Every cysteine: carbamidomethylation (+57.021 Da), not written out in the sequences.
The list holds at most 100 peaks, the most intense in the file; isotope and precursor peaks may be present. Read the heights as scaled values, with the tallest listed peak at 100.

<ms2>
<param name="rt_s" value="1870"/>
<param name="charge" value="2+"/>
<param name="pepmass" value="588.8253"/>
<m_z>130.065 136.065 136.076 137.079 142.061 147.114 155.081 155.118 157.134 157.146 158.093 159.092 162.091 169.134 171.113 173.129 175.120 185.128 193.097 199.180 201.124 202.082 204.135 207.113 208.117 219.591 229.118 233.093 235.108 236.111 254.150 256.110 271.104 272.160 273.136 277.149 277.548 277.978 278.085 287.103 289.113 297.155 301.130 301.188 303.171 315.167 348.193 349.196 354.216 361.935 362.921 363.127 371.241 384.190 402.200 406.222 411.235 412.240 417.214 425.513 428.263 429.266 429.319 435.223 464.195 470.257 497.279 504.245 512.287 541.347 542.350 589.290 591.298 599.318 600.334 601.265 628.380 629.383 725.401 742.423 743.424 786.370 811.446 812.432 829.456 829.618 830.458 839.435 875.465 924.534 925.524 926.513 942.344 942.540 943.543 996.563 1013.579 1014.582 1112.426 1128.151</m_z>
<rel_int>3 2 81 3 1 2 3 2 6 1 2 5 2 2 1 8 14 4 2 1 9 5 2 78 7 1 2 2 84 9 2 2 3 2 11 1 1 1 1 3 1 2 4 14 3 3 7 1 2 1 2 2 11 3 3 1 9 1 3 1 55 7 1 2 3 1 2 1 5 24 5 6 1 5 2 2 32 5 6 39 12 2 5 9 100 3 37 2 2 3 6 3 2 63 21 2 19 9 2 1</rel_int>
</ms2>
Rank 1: YALSNSIGPVR
Match probability: 99%
Mods: none; Molecular formula: C52H85N15O16; Mass error: +5.2 ppm; Backbone bonds with an ion: 9 of 10; Protein match: Nidogen-1 (Nid1, P10493); Protein positions: 649-659; Taxon: Mus musculus
Peak labels: y1 +R at 175.12, y3 +PV at 371.24, y4 +G at 428.26, y5 +I at 541.35, y6 +S at 628.38, y7 +N at 742.42, y8 +S at 829.46, y9 +L at 942.54, y10 +A at 1013.58, b2 +YA at 235.11, b3 +L at 348.19, b4 +S at 435.22, y1-NH3 at 158.09, y3-NH3 at 354.22, y4-NH3 at 411.24, y7-NH3 at 725.40, y8-H2O at 811.45, y8-NH3 at 812.43, y8-H2O^2+ at 406.22, y9-H2O at 924.53, b4-H2O at 417.21, a2 at 207.11, GP internal at 155.08, AL-CO internal at 157.13, IG internal at 171.11, LS-CO internal at 173.13, AL internal at 185.13, LS internal at 201.12, SN internal at 202.08, GPV internal at 254.15, SNS-H2O internal at 271.10, ALS internal at 272.16, SNS internal at 289.11, LSN-H2O internal at 297.16, LSN internal at 315.17, LSNS internal at 402.20, imm(Y) at 136.08, imm(Y) isotope at 137.08, a2 isotope at 208.12, b2 isotope at 236.11, b3 isotope at 349.20, y4-NH3 isotope at 412.24, y4 isotope at 429.27, y5 isotope at 542.35, y6 isotope at 629.38, y7 isotope at 743.42, y8 isotope at 830.46, y9 isotope at 943.54, y10 isotope at 1014.58

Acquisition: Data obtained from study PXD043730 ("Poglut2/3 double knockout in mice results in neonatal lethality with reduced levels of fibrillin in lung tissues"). In terms of species, the sample is from Mus musculus. Proteins were cut into peptides with trypsin. Fragmentation by HCD; spectra measured on Q Exactive.